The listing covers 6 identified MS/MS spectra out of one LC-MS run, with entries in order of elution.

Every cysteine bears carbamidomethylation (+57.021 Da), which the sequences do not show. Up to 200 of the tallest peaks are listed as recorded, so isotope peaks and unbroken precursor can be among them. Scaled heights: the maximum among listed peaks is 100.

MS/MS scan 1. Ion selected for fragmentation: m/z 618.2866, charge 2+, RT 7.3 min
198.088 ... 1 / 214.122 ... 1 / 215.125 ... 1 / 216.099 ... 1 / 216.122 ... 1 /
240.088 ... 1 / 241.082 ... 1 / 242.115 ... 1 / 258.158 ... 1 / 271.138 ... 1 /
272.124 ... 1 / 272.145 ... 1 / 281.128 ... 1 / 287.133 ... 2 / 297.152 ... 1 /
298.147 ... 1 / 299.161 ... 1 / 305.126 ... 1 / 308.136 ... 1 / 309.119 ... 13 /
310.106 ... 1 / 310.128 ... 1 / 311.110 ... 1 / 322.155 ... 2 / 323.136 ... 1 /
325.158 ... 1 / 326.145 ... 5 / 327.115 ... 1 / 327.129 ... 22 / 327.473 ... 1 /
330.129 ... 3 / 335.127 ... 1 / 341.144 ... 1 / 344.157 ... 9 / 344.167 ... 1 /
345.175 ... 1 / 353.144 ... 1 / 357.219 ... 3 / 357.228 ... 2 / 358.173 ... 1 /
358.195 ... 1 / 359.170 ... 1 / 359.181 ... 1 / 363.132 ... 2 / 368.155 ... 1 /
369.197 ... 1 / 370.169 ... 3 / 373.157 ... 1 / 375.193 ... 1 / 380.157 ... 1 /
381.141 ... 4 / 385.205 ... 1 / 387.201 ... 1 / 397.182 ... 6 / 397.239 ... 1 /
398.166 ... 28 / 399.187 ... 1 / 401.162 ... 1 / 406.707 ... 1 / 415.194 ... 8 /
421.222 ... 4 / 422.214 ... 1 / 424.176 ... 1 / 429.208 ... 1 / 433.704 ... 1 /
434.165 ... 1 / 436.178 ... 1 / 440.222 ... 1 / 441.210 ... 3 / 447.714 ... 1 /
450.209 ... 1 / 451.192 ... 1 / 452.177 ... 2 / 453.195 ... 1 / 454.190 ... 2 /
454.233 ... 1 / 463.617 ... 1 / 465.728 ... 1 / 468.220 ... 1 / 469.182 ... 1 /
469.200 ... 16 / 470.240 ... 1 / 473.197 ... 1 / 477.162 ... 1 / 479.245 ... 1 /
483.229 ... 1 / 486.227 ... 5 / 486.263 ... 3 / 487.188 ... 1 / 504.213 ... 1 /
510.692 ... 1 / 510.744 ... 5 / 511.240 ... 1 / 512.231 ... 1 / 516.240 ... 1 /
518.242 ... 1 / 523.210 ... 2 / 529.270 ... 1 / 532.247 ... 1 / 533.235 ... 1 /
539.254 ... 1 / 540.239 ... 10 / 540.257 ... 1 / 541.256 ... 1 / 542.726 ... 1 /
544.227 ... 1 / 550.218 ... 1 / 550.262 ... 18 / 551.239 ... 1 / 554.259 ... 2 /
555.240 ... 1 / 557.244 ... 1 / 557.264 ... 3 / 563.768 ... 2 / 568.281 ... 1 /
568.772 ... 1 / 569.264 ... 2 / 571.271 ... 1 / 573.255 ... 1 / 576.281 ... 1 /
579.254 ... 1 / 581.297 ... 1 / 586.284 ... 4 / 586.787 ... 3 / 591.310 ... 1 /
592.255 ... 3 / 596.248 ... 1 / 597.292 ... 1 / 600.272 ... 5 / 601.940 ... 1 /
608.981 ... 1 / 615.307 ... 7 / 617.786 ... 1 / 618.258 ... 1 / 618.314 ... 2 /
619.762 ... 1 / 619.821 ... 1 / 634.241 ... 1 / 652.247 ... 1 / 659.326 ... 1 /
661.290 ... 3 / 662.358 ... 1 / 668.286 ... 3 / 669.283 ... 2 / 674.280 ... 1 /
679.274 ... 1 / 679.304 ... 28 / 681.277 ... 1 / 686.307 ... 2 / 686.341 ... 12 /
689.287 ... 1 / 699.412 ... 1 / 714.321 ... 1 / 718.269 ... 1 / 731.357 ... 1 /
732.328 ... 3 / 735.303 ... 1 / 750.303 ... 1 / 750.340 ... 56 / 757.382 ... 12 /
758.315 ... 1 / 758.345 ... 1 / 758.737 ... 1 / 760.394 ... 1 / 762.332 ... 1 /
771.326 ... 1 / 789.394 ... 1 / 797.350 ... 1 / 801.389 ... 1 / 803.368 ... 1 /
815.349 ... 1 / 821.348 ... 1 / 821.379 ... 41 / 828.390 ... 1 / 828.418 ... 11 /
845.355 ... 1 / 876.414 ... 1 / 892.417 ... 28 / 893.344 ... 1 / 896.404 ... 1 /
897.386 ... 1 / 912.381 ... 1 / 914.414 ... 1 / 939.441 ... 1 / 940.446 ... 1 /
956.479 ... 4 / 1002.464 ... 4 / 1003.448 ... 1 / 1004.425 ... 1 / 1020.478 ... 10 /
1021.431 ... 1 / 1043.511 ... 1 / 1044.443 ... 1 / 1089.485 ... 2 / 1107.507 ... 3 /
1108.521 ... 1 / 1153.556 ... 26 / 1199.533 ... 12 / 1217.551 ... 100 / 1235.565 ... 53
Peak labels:
322.155	y2 +M[Oxidation]R
421.222	y3 +V
550.262	y4 +E
679.304	y5 +E
750.340	y6 +A
821.379	y7 +A
892.417	y8 +A
1020.478	y9 +Q
510.744	y9²⁺
1107.507	y10 +S
554.259	y10²⁺
216.099	b2 +QS
344.157	b3 +Q
415.194	b4 +A
486.227	b5 +A
557.264	b6 +A
686.307	b7 +E
815.349	b8 +E
914.414	b9 +V
305.126	y2-NH3
486.263	y4-CH4SO
532.247	y4-H2O
533.235	y4-NH3
615.307	y5-CH4SO
661.290	y5-H2O
686.341	y6-CH4SO
732.328	y6-H2O
757.382	y7-CH4SO
803.368	y7-H2O
828.418	y8-CH4SO
956.479	y9-CH4SO
1002.464	y9-H2O
1003.448	y9-NH3
1043.511	y10-CH4SO
1089.485	y10-H2O
198.088	b2-H2O
326.145	b3-H2O
327.129	b3-NH3
397.182	b4-H2O
398.166	b4-NH3
468.220	b5-H2O
469.200	b5-NH3
539.254	b6-H2O
540.239	b6-NH3
668.286	b7-H2O
797.350	b8-H2O
896.404	b9-H2O
897.386	b9-NH3
1044.443	b10-NH3
529.270	a6
586.284	precursor-CH4SO²⁺
1235.565	precursor
271.138	internal QAA
272.124	internal AAE
287.133	internal SQA
330.129	internal AEE
358.173	internal SQAA
401.162	internal AAEE
586.787	precursor-CH4SO²⁺ isotope
669.283	b7-H2O isotope
Plausible peptides:
1. QSQAAAEEVM[Oxidation]R | confident, 99%
Explained intensity: 64%
Bond coverage: 9 of 10

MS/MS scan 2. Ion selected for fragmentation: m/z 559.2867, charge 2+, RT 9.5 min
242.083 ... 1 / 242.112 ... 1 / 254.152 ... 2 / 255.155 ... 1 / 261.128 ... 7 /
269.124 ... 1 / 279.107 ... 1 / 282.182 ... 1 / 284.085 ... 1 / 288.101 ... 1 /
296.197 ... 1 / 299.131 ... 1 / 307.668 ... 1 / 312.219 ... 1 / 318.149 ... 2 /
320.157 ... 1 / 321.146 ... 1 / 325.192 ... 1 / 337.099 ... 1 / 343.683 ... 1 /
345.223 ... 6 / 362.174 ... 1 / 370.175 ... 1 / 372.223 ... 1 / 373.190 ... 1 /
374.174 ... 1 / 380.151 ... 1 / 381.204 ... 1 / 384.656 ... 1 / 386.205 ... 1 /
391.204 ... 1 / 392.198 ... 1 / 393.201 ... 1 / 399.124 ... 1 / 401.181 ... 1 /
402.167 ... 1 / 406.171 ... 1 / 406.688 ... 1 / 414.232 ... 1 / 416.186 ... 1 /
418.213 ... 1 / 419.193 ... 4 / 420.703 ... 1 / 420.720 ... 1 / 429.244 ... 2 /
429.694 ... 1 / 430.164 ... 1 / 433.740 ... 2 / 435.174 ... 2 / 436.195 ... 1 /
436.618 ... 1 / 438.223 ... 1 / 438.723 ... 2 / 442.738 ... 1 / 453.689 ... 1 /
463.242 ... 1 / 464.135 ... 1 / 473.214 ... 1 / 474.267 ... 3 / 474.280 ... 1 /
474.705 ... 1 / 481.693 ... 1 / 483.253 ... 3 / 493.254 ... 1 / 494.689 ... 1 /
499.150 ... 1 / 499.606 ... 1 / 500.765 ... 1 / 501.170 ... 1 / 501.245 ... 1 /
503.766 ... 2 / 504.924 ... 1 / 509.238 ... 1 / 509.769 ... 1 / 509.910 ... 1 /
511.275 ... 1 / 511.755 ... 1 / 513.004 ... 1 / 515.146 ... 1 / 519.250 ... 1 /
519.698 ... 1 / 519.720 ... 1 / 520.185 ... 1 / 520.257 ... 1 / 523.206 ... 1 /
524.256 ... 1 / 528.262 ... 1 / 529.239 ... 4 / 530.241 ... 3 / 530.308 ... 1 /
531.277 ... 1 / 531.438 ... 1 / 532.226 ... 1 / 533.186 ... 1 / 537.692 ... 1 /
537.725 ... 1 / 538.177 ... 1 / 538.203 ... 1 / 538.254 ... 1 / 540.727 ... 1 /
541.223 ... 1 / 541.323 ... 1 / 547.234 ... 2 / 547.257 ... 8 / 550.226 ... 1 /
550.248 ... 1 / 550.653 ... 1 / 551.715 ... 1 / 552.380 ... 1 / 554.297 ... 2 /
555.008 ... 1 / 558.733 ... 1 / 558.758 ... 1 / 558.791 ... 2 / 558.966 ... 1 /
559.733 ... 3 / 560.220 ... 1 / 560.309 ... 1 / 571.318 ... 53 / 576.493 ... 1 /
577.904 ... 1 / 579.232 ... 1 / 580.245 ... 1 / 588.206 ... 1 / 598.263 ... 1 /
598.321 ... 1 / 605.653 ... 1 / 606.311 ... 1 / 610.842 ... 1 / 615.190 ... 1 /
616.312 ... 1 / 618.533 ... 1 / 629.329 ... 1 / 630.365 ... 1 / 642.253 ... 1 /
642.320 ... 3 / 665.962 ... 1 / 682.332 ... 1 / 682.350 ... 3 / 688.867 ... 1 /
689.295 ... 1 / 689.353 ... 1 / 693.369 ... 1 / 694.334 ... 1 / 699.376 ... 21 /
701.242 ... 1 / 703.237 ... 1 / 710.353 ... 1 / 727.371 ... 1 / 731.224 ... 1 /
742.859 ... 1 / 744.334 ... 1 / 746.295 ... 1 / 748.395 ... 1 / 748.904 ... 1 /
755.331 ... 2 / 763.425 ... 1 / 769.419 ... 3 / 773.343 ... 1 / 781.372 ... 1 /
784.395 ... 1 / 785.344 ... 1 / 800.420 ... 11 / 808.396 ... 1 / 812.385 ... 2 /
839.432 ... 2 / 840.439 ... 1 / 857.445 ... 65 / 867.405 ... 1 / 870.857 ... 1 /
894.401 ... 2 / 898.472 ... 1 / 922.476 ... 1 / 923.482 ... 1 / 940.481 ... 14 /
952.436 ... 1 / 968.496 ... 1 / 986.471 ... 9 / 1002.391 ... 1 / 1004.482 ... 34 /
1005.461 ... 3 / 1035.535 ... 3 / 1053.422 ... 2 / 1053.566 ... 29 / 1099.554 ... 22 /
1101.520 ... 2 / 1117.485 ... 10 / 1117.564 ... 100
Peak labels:
345.223	y3 +GIR
474.267	y4 +E
571.318	y5 +P
699.376	y6 +Q
800.420	y7 +T
857.445	y8 +G
1004.482	y9 +M[Oxidation]
261.128	b2 +IM[Oxidation]
318.149	b3 +G
419.193	b4 +T
547.257	b5 +Q
773.343	b7 +PE
554.297	y5-NH3
682.350	y6-NH3
392.198	y7-NH3²⁺
839.432	y8-H2O
420.720	y8-NH3²⁺
940.481	y9-CH4SO
986.471	y9-H2O
401.181	b4-H2O
483.253	b5-CH4SO
529.239	b5-H2O
755.331	b7-H2O
1117.564	precursor
530.241	b5-H2O isotope
840.439	y8-H2O isotope
Plausible peptides:
1. IM[Oxidation]GTQPEGIR | confident, 99%
Explained intensity: 63%
Bond coverage: 7 of 9

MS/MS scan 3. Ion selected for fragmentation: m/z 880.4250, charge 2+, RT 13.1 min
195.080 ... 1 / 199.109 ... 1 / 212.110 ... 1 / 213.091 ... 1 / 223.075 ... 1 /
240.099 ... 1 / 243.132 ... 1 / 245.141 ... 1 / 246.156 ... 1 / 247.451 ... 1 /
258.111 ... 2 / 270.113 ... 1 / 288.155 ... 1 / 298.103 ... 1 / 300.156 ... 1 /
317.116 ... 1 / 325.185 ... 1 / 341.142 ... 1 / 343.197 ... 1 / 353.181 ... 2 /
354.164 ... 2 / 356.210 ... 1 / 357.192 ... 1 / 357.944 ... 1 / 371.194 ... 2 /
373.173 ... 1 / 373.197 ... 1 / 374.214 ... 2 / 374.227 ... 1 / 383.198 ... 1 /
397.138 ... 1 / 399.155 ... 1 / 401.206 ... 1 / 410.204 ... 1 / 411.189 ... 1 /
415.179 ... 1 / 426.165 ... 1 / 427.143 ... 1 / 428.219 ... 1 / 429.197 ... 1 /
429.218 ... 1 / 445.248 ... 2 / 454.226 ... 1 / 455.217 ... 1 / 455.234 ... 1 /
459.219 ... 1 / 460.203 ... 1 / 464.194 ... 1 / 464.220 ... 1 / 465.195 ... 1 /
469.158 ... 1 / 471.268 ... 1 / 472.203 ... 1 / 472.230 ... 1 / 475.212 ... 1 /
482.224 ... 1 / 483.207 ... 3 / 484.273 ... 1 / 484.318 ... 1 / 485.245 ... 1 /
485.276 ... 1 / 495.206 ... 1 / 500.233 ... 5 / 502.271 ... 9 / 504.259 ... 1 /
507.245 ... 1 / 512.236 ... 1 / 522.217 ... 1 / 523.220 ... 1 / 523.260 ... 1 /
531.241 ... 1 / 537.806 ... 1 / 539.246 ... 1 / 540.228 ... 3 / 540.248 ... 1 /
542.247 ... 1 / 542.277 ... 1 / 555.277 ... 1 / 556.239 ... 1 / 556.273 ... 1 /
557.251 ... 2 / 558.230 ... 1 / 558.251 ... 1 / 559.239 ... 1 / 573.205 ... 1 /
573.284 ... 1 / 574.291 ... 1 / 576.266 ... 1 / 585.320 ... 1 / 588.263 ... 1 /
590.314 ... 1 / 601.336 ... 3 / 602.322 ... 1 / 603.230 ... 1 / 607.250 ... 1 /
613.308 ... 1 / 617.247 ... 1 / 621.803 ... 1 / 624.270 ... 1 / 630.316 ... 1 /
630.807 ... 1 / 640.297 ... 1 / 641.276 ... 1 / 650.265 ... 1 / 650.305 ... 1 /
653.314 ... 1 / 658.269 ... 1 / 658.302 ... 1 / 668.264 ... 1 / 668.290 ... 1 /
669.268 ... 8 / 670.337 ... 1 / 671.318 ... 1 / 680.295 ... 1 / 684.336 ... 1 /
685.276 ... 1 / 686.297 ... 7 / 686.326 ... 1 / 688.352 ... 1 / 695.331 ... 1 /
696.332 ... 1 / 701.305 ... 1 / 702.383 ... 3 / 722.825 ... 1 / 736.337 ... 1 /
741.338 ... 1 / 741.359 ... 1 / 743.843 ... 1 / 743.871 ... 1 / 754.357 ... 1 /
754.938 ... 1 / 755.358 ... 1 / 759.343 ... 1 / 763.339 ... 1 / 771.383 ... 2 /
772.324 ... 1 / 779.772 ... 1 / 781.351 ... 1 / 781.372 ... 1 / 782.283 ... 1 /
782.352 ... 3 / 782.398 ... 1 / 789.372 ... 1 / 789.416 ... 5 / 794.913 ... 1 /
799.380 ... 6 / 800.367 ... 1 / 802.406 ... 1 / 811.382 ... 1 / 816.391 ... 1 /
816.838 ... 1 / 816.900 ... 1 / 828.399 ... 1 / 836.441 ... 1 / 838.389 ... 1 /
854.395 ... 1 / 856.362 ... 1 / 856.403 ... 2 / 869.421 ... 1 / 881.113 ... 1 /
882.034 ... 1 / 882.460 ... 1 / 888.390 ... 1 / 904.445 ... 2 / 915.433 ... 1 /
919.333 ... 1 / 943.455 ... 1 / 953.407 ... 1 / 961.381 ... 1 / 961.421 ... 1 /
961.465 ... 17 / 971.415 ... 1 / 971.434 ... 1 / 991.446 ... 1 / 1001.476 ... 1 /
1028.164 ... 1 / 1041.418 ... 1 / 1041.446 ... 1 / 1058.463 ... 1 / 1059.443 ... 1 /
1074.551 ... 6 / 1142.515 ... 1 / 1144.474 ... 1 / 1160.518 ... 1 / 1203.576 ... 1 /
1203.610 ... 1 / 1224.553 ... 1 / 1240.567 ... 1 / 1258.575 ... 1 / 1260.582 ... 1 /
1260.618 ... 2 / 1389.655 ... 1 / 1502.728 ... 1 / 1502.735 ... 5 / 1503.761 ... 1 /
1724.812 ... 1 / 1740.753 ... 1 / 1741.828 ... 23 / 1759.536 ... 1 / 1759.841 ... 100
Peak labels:
246.156	y2 +AR
374.214	y3 +Q
445.248	y4 +A
502.271	y5 +G
601.336	y6 +V
702.383	y7 +T
789.416	y8 +S
904.445	y9 +D
961.465	y10 +G
1074.551	y11 +I
1203.576	y12 +E
1260.618	y13 +G
630.807	y13²⁺
1389.655	y14 +E
695.331	y14²⁺
1502.735	y15 +L
816.391	y16²⁺ +E
258.111	b2 +QE
371.194	b3 +L
500.233	b4 +E
557.251	b5 +G
686.297	b6 +E
799.380	b7 +I
856.403	b8 +G
971.434	b9 +D
1058.463	b10 +S
1258.575	b12 +TV
357.192	y3-NH3
428.219	y4-NH3
485.245	y5-NH3
943.455	y10-H2O
472.230	y10-H2O²⁺
621.803	y13-H2O²⁺
686.326	y14-H2O²⁺
240.099	b2-H2O
353.181	b3-H2O
354.164	b3-NH3
482.224	b4-H2O
483.207	b4-NH3
539.246	b5-H2O
540.228	b5-NH3
668.290	b6-H2O
669.268	b6-NH3
781.372	b7-H2O
782.352	b7-NH3
838.389	b8-H2O
953.407	b9-H2O
1041.446	b10-NH3
1240.567	b12-H2O
343.197	a3
658.302	a6
771.383	a7
1759.841	precursor
243.132	internal EL
288.155	internal STV
300.156	internal LEG
373.173	internal IGDS
415.179	internal EIGD
429.197	internal ELEG
558.251	b5 isotope
816.900	y16²⁺ isotope
Plausible peptides:
1. QELEGEIGDSTVGAQAR | confident, 99%
Explained intensity: 79%
Bond coverage: 15 of 16

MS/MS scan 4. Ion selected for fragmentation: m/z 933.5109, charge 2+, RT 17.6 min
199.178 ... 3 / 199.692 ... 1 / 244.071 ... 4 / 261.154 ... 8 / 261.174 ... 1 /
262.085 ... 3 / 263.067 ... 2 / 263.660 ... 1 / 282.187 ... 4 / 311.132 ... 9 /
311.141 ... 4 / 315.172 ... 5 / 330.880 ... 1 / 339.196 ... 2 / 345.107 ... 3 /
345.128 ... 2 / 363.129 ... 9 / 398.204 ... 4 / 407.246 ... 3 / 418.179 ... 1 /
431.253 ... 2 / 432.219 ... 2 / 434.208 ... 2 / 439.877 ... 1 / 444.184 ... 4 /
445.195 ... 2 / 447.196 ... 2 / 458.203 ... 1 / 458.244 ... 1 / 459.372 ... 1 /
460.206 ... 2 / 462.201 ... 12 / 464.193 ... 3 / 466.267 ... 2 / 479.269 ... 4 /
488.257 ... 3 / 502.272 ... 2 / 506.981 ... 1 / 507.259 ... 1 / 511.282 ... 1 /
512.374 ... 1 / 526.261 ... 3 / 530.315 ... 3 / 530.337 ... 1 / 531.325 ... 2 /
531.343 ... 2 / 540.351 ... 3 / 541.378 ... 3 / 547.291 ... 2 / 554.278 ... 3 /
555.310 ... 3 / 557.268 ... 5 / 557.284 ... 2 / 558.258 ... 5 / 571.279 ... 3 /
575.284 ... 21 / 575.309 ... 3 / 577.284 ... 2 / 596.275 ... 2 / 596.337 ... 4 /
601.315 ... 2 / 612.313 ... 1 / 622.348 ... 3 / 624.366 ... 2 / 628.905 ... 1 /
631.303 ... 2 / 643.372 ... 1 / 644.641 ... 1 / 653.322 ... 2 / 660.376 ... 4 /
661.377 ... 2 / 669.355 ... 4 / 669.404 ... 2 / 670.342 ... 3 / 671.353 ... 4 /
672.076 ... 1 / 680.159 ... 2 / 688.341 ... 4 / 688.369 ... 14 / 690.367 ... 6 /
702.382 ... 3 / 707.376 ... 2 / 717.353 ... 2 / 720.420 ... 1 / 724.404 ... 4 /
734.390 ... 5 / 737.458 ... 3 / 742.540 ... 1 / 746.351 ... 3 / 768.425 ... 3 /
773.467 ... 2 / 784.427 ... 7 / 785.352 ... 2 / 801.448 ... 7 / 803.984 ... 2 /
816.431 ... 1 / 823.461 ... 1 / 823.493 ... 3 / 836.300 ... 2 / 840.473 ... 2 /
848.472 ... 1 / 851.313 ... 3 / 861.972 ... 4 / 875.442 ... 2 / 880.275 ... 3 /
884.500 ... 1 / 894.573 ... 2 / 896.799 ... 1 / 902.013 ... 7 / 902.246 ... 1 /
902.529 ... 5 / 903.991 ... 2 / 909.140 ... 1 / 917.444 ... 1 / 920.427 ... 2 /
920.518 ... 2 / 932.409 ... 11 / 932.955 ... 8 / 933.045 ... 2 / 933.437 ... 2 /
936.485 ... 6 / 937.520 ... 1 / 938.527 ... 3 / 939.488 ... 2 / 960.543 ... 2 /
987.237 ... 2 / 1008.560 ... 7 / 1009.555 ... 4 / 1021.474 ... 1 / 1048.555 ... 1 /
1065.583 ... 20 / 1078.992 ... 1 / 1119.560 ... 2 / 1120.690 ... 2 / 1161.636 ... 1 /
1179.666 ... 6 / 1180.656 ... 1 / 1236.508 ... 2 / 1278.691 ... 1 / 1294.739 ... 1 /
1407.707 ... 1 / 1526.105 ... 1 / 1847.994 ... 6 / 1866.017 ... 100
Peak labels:
261.154	y2 +NK
431.253	y4 +VA
530.337	y5 +V
724.404	y7 +GH
823.493	y8 +V
937.520	y10 +GG
1008.560	y11 +A
1065.583	y12 +G
262.085	b2 +M[Oxidation]N
363.129	b3 +T
462.201	b4 +V
575.284	b5 +L
688.369	b6 +I
801.448	b7 +I
315.172	y3-NH3
707.376	y7-NH3
1048.555	y12-NH3
1161.636	y13-NH3
244.071	b2-H2O
345.128	b3-H2O
398.204	b4-CH4SO
444.184	b4-H2O
511.282	b5-CH4SO
557.268	b5-H2O
558.258	b5-NH3
624.366	b6-CH4SO
671.353	b6-NH3
737.458	b7-CH4SO
784.427	b7-NH3
840.473	b8-H2O
434.208	a4
547.291	a5
660.376	a6
1866.017	precursor
661.377	a6 isotope
1009.555	y11 isotope
Plausible peptides:
1. M[Oxidation]NTVLIIGAGGVGHVVANK | confident, 99%
Explained intensity: 52%
Bond coverage: 13 of 18

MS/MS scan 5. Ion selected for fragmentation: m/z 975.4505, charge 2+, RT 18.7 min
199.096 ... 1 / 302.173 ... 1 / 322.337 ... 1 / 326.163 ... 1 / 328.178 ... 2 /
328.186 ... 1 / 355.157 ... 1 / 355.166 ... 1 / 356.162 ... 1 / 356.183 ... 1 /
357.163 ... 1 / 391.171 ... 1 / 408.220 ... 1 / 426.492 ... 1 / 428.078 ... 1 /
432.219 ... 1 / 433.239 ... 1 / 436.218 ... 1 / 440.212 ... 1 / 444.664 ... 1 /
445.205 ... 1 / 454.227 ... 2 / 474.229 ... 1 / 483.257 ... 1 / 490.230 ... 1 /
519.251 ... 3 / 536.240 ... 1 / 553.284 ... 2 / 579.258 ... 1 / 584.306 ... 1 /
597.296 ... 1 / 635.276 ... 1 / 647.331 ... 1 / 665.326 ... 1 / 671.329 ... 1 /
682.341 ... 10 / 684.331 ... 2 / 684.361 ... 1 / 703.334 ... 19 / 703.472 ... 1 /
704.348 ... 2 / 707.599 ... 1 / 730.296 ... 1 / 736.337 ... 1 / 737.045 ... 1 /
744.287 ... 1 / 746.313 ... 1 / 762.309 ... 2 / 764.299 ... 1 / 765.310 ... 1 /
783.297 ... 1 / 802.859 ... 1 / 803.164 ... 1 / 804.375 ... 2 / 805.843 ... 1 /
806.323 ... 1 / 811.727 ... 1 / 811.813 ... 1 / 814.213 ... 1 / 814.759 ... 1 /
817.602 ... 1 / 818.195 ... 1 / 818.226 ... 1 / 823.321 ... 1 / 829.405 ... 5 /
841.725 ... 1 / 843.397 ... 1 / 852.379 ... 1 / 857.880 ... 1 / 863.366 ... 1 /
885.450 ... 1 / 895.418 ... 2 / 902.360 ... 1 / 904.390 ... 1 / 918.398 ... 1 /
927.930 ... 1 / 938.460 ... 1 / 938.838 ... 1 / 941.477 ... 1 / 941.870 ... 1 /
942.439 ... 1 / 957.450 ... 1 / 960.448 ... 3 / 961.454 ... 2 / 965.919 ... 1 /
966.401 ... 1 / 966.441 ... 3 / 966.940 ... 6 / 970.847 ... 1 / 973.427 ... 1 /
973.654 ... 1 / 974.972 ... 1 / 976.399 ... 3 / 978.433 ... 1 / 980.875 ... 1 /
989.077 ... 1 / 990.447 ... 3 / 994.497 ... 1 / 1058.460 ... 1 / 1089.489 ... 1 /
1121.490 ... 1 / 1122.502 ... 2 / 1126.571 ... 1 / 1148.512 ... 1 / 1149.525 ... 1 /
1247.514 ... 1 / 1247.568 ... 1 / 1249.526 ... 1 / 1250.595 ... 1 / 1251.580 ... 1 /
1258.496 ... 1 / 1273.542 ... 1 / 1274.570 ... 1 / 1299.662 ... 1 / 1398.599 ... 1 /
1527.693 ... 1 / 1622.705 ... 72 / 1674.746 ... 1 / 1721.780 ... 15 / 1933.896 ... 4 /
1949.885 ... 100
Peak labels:
432.219	y3 +EQR
519.251	y4 +S
703.334	y6 +PS
804.375	y7 +T
990.447	y9 +EG
1121.490	y10 +M
1622.705	y15
1721.780	y16 +V
328.186	b3 +IDV
682.341	b7
829.405	b8 +F
960.448	b9 +M
1089.489	b10 +E
1247.568	b12 +GT
843.397	y8-H2O
973.427	y9-NH3
802.859	y15-H2O²⁺
852.379	y16-H2O²⁺
942.439	b9-H2O
966.441	precursor-H2O²⁺
966.940	precursor-NH3²⁺
1949.885	precursor
961.454	b9 isotope
Plausible peptides:
1. IDVPGAEFMEGTPSSEQR | fairly confident, 90%
Explained intensity: 79%
Bond coverage: 10 of 17

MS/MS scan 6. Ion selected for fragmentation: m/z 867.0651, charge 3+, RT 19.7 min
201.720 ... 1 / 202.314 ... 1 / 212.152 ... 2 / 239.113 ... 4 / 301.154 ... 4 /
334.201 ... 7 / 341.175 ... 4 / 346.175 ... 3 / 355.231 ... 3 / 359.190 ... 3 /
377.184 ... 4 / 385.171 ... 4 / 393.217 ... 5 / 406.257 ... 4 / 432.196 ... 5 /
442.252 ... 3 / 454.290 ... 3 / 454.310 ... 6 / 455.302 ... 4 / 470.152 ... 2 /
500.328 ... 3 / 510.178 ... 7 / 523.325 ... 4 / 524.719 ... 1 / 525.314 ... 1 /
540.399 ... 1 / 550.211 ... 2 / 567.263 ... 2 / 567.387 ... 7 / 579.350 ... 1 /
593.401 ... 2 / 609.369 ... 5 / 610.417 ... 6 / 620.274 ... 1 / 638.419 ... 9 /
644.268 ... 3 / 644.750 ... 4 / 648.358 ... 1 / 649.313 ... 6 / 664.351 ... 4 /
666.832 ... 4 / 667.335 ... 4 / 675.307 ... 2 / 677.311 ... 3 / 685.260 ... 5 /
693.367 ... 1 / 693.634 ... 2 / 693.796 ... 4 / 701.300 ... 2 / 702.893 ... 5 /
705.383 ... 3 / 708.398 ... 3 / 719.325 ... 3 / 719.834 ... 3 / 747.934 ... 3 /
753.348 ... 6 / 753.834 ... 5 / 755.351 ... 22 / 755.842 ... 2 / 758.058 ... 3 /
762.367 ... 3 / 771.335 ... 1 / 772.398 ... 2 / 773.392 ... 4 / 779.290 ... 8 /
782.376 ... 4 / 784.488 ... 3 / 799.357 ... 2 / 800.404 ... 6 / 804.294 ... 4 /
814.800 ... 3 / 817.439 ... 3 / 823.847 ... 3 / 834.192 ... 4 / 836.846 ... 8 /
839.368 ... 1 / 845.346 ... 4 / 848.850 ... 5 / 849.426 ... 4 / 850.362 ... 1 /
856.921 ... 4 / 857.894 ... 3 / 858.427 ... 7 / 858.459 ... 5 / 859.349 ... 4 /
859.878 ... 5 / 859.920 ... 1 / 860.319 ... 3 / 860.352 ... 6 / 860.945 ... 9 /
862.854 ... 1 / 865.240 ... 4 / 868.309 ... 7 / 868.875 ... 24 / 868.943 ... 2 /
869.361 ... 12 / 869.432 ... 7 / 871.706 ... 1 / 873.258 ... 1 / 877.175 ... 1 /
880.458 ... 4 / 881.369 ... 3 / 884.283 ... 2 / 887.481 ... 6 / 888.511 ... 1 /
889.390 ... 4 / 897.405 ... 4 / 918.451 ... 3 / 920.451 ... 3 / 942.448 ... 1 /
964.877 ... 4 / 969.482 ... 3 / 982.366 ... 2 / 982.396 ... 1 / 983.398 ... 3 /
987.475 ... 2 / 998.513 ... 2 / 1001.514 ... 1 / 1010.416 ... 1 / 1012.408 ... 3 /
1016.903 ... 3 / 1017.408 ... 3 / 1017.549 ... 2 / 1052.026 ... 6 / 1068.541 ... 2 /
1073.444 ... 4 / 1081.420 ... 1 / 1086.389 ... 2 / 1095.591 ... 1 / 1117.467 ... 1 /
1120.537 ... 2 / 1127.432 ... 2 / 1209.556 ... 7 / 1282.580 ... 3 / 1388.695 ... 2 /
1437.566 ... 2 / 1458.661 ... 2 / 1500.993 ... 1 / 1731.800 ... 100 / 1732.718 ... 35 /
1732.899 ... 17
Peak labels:
677.311	y6
881.369	y8 +GM[Oxidation]
1010.416	y9 +E
644.750	y11²⁺ +YD
1016.903	y18²⁺
1073.444	y19²⁺ +L
355.231	b3 +LLQ
567.387	b5 +VL
638.419	b6 +A
1017.408	y18²⁺ isotope
Plausible peptides:
1. LLQVLAPDEQGFYDEGM[Oxidation]GETNEK | fairly confident, 90%
Explained intensity: 6%
Bond coverage: 8 of 22

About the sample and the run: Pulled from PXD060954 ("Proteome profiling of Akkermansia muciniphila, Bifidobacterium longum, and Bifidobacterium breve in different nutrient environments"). Sample from Akkermansia muciniphila ATCC BAA-835. The sample: strain: ATCC BAA-835; treatment: monoculture; medium: BHI base medium; material: cell pellet; time: 24 h. Protein digestion was performed with trypsin. Instrument: timsTOF Pro.